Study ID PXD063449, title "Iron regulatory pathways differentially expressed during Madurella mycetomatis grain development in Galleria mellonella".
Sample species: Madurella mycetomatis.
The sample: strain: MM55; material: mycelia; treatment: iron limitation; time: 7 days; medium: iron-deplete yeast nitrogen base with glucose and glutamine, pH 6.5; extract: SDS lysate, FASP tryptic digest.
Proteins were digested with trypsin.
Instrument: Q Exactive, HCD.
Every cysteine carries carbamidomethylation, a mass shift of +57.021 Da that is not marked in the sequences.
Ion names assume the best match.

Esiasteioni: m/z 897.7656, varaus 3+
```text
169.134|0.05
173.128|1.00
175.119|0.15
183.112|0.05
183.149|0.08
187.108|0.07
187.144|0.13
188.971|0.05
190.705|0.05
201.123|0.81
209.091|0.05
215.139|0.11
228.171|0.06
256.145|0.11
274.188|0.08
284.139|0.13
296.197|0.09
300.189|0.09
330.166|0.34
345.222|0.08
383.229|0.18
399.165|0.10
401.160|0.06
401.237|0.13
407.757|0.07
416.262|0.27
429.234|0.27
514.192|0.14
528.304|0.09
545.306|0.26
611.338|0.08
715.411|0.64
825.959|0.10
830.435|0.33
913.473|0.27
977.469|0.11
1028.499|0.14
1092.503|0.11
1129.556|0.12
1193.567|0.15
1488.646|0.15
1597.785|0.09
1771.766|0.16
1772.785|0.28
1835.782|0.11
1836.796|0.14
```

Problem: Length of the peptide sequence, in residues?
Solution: Its length is 24 residues.

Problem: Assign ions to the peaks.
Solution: 175.12 y1 +R | 274.19 y2 +V | 345.22 y3 +A | 416.26 y4 +A | 545.31 y5 +E | 715.41 y7 +GL | 830.44 y8 +D | 977.47 y9 +M[Oxidation] | 1092.50 y10 +D | 1193.57 y11 +T | 1835.78 y16 | 201.12 b2 +SI | 300.19 b3 +V | 401.24 b4 +T | 913.47 y9-64 | 1028.50 y10-64 | 1129.56 y11-64 | 1488.65 y14-64 | 1771.77 y16-64 | 183.11 b2-18 | 383.23 b4-18 | 611.34 b6-18 | 173.13 a2 | 187.14 int TL-28 | 215.14 int TL | 228.17 int VK | 256.15 int PW-28 | 284.14 int PW | 330.17 int TLD | 399.17 int PWD | 429.23 int VTLD | 514.19 int PWDD | 1836.80 y16 isotope

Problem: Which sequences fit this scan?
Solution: SIVTLDVKPWDDETDM[Oxidation]DGLEAAVR (confident)

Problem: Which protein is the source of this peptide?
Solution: Elongation factor 1-beta (MMYC01_202552, A0A175W804), residues 145 to 168.